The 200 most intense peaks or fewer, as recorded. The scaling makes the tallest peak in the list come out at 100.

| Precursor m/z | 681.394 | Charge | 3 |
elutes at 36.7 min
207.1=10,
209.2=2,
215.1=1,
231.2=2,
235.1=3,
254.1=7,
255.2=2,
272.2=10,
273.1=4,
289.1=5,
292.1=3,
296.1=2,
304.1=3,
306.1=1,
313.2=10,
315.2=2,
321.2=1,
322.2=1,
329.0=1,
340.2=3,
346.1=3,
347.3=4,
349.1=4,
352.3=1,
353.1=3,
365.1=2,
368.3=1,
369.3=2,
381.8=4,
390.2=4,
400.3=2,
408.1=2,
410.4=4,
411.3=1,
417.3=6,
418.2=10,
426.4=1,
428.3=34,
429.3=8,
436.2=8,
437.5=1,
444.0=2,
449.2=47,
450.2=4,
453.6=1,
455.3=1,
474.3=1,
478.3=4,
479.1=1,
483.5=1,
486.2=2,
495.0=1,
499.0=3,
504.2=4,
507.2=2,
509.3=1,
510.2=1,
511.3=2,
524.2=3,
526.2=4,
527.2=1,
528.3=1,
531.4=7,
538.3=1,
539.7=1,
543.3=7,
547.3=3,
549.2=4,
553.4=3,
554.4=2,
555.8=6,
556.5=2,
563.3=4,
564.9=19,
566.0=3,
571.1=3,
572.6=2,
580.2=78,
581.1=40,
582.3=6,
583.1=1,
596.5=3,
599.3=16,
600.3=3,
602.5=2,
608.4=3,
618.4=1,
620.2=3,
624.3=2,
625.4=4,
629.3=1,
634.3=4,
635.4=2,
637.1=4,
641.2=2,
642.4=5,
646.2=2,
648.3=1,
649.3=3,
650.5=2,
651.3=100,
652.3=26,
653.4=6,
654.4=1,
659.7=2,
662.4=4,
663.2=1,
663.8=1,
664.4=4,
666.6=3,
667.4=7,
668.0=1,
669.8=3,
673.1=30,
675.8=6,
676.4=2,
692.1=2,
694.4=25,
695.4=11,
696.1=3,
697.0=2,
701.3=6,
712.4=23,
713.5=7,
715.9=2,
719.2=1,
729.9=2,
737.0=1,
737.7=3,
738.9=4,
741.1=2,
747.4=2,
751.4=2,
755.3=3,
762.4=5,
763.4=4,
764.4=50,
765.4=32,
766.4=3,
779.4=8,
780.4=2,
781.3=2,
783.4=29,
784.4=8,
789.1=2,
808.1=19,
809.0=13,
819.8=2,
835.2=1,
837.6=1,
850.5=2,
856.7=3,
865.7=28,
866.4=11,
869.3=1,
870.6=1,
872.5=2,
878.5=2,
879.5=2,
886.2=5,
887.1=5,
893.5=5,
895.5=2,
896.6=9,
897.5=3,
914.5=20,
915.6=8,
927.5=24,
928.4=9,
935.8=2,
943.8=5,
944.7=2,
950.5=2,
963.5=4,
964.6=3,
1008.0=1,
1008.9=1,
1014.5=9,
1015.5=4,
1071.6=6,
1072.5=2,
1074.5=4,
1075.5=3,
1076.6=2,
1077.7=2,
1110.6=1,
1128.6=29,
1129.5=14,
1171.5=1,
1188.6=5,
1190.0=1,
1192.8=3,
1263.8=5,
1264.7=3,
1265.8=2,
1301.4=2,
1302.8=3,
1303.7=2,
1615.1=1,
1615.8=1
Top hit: VGRPLEIAGISVAHVDRPR, probability 0.99
Formula: C89H152N30O25 | Bonds covered: 8 of 18 | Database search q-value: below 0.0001 | Neutral mass: 2041.160 Da | Order taken from the database: V1-R3, P4-G9, I10-V12, P18-R19
Labelled peaks: y2 at 272.2; b3 at 313.2; y3 at 428.3; y3 13C at 429.3; y4 at 543.3; y5 at 642.4; b7-H2O at 747.4; y6 at 779.4; y6 13C at 780.4; b16++ or y15-H2O++ at 808.1; y16++ at 865.7; b9 at 893.5; b12 at 1192.8; b13 at 1263.8; b13 13C at 1264.7

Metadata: The material is from Cutibacterium granulosum DSM 20700. Digestion of the proteins employed trypsin. Data were collected with CID fragmentation on Orbitrap Fusion Lumos. Fragment masses are of low resolution, good to about 0.5 m/z.